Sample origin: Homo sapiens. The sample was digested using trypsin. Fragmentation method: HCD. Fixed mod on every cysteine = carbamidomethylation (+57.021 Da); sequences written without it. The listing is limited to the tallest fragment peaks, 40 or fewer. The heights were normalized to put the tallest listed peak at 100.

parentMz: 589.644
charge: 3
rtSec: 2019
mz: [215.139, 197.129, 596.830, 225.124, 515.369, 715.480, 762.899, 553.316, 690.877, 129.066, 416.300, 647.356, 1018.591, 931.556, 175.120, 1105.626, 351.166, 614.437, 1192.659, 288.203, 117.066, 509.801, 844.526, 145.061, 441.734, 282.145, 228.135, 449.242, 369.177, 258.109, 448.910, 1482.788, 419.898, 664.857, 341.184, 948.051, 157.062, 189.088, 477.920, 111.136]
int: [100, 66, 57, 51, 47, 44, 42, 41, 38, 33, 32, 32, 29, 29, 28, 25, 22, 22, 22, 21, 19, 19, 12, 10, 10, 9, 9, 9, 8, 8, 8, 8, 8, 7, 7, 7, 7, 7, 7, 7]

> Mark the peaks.
175.12: y1, 288.20: y2, 416.30: y3, 515.37: y4, 614.44: y5, 715.48: y6, 844.53: y7, 931.56: y8, 1018.59: y9, 509.80: y9²⁺, 1105.63: y10, 553.32: y10²⁺, 1192.66: y11, 596.83: y11²⁺, 647.36: y12²⁺, 690.88: y13²⁺, 762.90: y15²⁺, 225.12: b2-H2O, 282.15: b3-H2O, 369.18: b4-H2O, 215.14: a2, 117.07: int(GS-CO), 145.06: int(GS), 189.09: int(ST)

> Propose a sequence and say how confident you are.
EIGSSTSSSSETVVKLR - high

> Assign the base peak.
m/z 215.139, ion a2, the first 2 residues (EI), charge 1+, minus CO.

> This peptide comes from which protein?
FERM domain-containing protein 6 (FRMD6, Q96NE9), residues 503 to 519.

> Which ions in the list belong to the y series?
y1, y2, y3, y4, y5, y6, y7, y8, y9, y10, y11, y12, y13 and y15.